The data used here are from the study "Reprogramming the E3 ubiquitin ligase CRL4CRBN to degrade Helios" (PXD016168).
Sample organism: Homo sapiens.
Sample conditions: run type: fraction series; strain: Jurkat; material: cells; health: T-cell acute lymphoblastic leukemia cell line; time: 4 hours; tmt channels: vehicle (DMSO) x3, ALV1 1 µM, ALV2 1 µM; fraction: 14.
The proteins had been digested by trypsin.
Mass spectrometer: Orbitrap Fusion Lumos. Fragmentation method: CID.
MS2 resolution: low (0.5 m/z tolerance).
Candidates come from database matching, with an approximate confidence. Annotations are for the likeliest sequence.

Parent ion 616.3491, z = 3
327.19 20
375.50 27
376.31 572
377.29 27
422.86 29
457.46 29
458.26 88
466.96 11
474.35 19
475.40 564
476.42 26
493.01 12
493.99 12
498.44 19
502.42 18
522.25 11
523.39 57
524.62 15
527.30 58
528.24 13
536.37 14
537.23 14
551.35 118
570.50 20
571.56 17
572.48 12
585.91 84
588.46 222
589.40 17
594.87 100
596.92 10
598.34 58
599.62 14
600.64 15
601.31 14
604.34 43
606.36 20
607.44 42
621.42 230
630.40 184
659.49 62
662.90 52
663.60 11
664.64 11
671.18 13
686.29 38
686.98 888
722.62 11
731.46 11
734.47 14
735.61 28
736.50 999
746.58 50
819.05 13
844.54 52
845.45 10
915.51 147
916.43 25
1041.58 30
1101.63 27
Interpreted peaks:
y1+	376.31
y1+ iso1	377.29
y2-H2O+	457.46
b6++	458.26
y2+	475.40
y2+ iso1	476.42
b7++	551.35
y3-H2O+	570.50
b8-H2O++	585.91
y3+	588.46
y3+ iso1	589.40
b8++	594.87
b3-H2O+	598.34
y9-H2O++	607.44
b9-H2O++	621.42
b9++	630.40
y4+	659.49
b10++	686.98
b11++	736.50
y5+	746.58
b5+	844.54
b5+ iso1	845.45
b6+	915.51
b6+ iso1	916.43
b7+	1101.63
Sequence: [+229.1629]-EQEDIAWSALVK[+229.1629]
ID confidence: confident
Mods: a TMT 6/10/11-plex tag on the N-terminus and a TMT 6/10/11-plex tag on K12 | Elemental formula: C78[13C]8H137N17[15N]2O25 | Monoisotopic mass: 1846.0242 Da | Explained intensity: 87% | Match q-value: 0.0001 | Neutral mass: 1846.025 Da